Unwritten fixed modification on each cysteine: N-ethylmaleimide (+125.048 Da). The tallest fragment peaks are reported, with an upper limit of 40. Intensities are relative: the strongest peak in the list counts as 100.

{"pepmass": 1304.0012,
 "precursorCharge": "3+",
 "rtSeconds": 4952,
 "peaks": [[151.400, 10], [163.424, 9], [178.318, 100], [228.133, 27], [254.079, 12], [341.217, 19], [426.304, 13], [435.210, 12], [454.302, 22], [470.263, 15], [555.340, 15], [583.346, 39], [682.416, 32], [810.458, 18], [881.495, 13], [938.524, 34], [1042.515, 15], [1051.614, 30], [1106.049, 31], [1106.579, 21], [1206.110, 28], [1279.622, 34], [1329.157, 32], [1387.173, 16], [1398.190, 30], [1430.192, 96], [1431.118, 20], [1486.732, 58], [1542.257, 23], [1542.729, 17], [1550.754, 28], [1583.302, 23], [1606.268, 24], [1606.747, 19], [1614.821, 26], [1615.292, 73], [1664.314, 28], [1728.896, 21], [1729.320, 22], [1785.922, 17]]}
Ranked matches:
  VAGLLEVQQISDVM[+15.9949]SIQDENTFTRPVYAGNAISTVK (confidence 90%)
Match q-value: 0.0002
Ion assignments:
ion	m/z
b3	228.133
b4	341.217
a5	426.304
b5	454.302
int LEVQ	470.263
b6	583.346
b7	682.416
b8	810.458
b9	938.524
b10	1051.614
y20²⁺	1106.049
y22²⁺	1206.110
y23²⁺	1279.622
y24²⁺	1329.157
y26-CH4SO²⁺	1398.190
y26²⁺	1430.192
y27²⁺	1486.732
y28-NH3²⁺	1542.257
y28²⁺	1550.754
y29-NH3²⁺	1606.268
y29²⁺	1614.821
y30²⁺	1664.314

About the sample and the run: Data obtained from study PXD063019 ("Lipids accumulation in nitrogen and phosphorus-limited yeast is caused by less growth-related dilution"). The study's record names Yarrowia lipolytica and Rhodotorula toruloides. Sample conditions: strain: IFO0880; material: cells; method: label-free data-dependent acquisition, Orbitrap Fusion Lumos. Enzyme: trypsin. Dissociation method: HCD.